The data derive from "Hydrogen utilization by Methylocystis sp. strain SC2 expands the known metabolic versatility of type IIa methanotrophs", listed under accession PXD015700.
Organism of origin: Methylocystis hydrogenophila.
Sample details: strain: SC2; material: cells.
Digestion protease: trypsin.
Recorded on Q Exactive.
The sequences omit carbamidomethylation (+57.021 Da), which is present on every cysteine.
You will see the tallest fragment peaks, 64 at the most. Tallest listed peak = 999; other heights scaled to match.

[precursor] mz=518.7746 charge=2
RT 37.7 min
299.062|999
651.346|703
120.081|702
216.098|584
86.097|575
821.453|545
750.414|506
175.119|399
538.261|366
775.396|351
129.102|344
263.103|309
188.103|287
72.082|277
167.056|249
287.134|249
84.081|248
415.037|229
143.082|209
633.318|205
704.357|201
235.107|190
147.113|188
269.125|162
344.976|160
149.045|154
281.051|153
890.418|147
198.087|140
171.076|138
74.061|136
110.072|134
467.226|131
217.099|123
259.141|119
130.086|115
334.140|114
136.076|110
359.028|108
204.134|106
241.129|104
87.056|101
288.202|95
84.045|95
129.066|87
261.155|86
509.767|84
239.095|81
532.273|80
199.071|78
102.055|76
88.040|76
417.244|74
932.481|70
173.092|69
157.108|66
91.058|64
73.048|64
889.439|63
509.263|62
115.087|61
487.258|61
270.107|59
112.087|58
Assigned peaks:
651.346,y5
216.098,b2
86.097,Imm-L/I
821.453,y7
750.414,y6
175.119,y1
538.261,y4
188.103,a2
72.082,Imm-V
287.134,b3
235.107,AY internal
269.125,b3-H2O
198.087,b2-H2O
74.061,Imm-T
467.226,y3
217.099,b2 isotope
259.141,a3
136.076,Imm-Y
87.056,a1
84.045,Imm-E-H2O
509.767,precursor-H2O 2+
199.071,b2-NH3
102.055,Imm-E
173.092,TA internal
157.108,y1-H2O
270.107,b3-NH3
112.087,Imm-R-NH3
Hits:
1. NTAVLAYER (prob. 0.99)
Modified residues: none | Bonds covered: 6 of 8 | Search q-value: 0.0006